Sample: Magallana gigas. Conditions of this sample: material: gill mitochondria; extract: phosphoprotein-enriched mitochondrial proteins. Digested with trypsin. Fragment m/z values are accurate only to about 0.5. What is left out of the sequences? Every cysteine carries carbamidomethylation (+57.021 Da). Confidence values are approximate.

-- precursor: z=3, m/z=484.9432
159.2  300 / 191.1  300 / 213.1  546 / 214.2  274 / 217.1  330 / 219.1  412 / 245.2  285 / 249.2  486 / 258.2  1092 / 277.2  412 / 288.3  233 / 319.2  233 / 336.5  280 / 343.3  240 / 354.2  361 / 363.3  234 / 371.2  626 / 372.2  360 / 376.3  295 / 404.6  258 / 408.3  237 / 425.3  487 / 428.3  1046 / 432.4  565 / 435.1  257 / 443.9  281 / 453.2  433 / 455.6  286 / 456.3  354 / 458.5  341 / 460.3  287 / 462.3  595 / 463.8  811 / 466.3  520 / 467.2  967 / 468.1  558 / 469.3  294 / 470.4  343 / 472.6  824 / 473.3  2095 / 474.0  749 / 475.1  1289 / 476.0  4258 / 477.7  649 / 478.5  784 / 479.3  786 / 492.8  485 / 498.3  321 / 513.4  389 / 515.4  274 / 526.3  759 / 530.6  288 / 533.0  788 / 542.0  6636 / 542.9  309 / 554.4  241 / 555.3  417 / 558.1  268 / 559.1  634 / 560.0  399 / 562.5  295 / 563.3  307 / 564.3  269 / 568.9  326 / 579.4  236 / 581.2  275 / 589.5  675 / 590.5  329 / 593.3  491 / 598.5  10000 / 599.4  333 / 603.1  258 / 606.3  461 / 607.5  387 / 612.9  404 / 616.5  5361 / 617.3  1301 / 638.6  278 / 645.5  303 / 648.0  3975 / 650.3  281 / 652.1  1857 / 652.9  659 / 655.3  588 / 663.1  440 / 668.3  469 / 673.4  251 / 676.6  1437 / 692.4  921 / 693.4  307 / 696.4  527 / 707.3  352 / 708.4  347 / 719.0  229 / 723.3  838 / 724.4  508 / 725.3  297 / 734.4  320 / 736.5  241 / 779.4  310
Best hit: TGVLGATQNIIHTK
Assignment confidence: 99%
Competing matches: none
Modified residues: none
Formula: C63H109N19O20
Theoretical neutral mass: 1451.8096 Da
Precursor error: -1.3 ppm
Intensity explained: 33%
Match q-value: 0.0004
Measured neutral mass: 1451.808 Da
Stretches of unproven order: A6-I10, I11-K14
Interpreted peaks: 159.2 = b2; 258.2 = b3; 371.2 = b4; 428.3 = b5; 498.3 = y4; 542.0 = y10++; 598.5 = y11++; 648.0 = y12++; 676.6 = y13++